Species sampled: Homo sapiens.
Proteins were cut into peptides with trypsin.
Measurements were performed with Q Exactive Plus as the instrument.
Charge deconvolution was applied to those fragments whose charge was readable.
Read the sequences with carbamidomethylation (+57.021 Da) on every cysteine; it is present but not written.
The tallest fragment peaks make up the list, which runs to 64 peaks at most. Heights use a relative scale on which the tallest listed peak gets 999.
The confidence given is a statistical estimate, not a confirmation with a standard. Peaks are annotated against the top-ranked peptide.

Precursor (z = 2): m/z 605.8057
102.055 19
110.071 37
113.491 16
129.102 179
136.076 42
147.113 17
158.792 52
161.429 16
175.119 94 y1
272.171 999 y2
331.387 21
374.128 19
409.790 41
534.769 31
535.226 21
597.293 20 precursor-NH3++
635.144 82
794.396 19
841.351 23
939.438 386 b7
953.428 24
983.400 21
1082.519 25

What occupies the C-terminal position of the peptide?
Arginine, R.

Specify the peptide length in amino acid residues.
The peptide is 9 residues long.

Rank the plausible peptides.
#1 KLQFFCDPR (confidence 99%)

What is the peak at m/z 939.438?
At m/z 939.438 the ion is b7, which denotes the first 7 residues (KLQFFCD), charge 1+.

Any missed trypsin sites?
Yes, 1: after K1.

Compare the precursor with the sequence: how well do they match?
The calculated m/z equals 605.8055; accordingly, the error equals +0.3 ppm.